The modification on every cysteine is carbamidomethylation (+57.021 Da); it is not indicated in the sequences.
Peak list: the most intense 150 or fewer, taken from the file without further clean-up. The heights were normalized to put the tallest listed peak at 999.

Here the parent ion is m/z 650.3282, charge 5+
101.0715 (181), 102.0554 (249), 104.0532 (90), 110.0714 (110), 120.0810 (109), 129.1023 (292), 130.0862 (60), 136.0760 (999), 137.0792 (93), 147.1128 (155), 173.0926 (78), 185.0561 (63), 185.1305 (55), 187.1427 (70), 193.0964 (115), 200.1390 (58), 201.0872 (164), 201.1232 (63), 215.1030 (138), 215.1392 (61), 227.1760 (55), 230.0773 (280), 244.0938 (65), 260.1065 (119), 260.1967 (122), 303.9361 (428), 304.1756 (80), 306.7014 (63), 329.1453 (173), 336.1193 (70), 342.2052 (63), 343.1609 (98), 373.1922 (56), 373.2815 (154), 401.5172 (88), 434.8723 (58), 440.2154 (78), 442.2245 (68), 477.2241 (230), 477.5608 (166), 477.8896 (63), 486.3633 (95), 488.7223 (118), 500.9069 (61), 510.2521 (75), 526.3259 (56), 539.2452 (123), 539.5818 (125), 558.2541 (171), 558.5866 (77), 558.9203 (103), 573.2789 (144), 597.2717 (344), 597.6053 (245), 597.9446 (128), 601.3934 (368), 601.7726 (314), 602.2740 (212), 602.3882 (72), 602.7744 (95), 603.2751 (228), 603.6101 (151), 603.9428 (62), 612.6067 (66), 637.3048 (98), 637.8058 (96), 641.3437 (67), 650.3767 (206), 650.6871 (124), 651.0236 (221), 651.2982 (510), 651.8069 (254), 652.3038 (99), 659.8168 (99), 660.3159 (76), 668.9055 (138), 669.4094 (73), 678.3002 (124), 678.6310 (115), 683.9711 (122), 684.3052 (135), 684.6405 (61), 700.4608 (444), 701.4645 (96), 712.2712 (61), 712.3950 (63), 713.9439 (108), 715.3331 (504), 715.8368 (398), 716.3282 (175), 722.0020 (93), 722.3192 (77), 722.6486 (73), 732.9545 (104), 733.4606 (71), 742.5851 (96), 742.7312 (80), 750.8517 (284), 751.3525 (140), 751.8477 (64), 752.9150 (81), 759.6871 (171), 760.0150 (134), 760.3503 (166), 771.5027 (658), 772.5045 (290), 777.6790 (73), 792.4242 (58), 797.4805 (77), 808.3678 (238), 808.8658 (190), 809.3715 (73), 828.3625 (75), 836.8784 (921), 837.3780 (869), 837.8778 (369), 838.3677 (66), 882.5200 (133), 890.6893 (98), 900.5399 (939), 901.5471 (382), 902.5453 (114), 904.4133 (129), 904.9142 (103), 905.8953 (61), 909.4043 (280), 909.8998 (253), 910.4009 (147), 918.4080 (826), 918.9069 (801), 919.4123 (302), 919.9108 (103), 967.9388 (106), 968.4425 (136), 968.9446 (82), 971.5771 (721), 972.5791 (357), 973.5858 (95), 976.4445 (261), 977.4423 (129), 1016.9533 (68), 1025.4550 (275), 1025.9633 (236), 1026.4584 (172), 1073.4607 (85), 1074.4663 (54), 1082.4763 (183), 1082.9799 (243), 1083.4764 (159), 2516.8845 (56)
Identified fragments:
101.0715 → immonium Q
102.0554 → immonium E
110.0714 → immonium H
120.0810 → immonium F
129.1023 → y1-H2O
130.0862 → y1-NH3
136.0760 → immonium Y
137.0792 → immonium Y M+1
147.1128 → y1
173.0926 → internal-AE-CO
185.1305 → internal-LA
187.1427 → y3^2
201.0872 → internal-AE
215.1030 → internal-VD
227.1760 → internal-LL
230.0773 → internal-DN
244.0938 → internal-ADG
260.1967 → y2
304.1756 → b2
329.1453 → internal-VDN
336.1193 → internal-DGY
342.2052 → internal-DLL
343.1609 → internal-DNL
373.2815 → y3
401.5172 → b10^3
477.2241 → b12^3
477.5608 → b12^3 M+1
486.3633 → y4
488.7223 → b8^2
500.9069 → b13^3
539.2452 → b14^3
539.5818 → b14^3 M+1
558.2541 → b15^3
558.5866 → b15^3 M+1
558.9203 → b15^3 M+2
573.2789 → b5
601.3934 → y5
601.7726 → b10^2
602.2740 → b10^2 M+1
602.7744 → b10^2 M+2
612.6067 → b16^3
683.9711 → b18^3
684.3052 → b18^3 M+1
684.6405 → b18^3 M+2
700.4608 → y6
701.4645 → y6 M+1
715.3331 → b12^2
715.8368 → b12^2 M+1
750.8517 → b13^2
751.3525 → b13^2 M+1
751.8477 → b13^2 M+2
759.6871 → b20^3
760.0150 → b20^3 M+1
760.3503 → b20^3 M+2
771.5027 → y7
772.5045 → y7 M+1
808.3678 → b14^2
808.8658 → b14^2 M+1
809.3715 → b14^2 M+2
828.3625 → b15-NH3^2
836.8784 → b15^2
837.3780 → b15^2 M+1
837.8778 → b15^2 M+2
882.5200 → y8-H2O
900.5399 → y8
901.5471 → y8 M+1
902.5453 → y8 M+2
909.4043 → b16-H2O^2
909.8998 → b16-H2O^2 M+1
910.4009 → b16-H2O^2 M+2
918.4080 → b16^2
918.9069 → b16^2 M+1
919.4123 → b16^2 M+2
919.9108 → b16^2 M+3
967.9388 → b17^2
968.4425 → b17^2 M+1
968.9446 → b17^2 M+2
971.5771 → y9
972.5791 → y9 M+1
973.5858 → y9 M+2
976.4445 → b8
977.4423 → b8 M+1
1016.9533 → b18-NH3^2
1025.4550 → b18^2
1025.9633 → b18^2 M+1
1026.4584 → b18^2 M+2
1073.4607 → b19-H2O^2
1082.4763 → b19^2
1082.9799 → b19^2 M+1
1083.4764 → b19^2 M+2
Top candidate: FRPGDEHHPEVQADGYVDNLAEAVDLLLK, probability 99%
Calculated monoisotopic mass: 3246.5946 Da; Matched intensity: 75%; Bonds covered: 21 of 28; From protein: Phospholysine phosphohistidine inorganic pyrophosphate phosphatase (Lhpp, Q9D7I5); Position in protein: 238-266; Precursor neutral mass: 3246.605 Da

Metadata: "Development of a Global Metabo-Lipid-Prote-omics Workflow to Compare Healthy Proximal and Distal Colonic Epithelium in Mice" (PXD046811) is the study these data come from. The sample was obtained from Mus musculus. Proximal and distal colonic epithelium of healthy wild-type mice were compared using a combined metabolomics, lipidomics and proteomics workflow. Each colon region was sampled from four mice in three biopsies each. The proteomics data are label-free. The sample: genotype: wild type; health: healthy. The digestion used trypsin. Mass spectrometer Q Exactive HF-X, fragmentation HCD.